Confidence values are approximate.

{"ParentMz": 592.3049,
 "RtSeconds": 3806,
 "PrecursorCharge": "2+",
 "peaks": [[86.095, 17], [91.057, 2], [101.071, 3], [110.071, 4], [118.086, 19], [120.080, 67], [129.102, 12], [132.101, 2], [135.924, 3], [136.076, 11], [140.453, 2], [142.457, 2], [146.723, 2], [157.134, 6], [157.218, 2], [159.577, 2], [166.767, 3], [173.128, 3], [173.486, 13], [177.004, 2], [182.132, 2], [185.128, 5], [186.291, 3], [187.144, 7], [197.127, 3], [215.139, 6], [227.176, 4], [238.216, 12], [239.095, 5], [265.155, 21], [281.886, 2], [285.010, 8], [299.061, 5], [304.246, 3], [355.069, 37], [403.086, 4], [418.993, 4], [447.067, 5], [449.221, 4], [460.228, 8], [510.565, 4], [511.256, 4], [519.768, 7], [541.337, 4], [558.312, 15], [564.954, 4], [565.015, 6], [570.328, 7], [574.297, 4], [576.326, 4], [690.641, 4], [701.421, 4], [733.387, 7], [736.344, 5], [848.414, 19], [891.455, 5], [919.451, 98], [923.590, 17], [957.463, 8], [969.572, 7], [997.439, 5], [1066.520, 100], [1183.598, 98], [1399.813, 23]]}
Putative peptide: KLAEQYDAFV
Est. probability: 0.99
Other possibilities: none close
Modified residues: none
Formula: C55H82N12O17
Precursor mass error: +2.7 ppm
Explained intensity: 62%
Cleavages seen: 5 of 9
Neutral mass: 1182.595 Da
Peak identities: {"1066.520": "b9+", "1183.598": "precursor+", "919.451": "b8+", "120.080": "imm. F", "265.155": "y2+", "848.414": "b7+", "118.086": "y1+", "86.095": "imm. L/I", "136.076": "imm. Y", "460.228": "b8++", "570.328": "b5+", "733.387": "b6+", "157.134": "int(LA-CO)", "185.128": "int(LA)", "891.455": "a8+", "101.071": "imm. Q"}

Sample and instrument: organism=Homo sapiens. Conditions of this sample: run type: fraction series; strain: SK-N-MC expressing HLA-A*02:01; material: cells; health: Ewing sarcoma; treatment: untreated; extract: HLA class I peptides (bb7.2 immunoprecipitation); fraction: 1. The peptides went into the measurement without being digested by a protease. The instrument used was Orbitrap Fusion.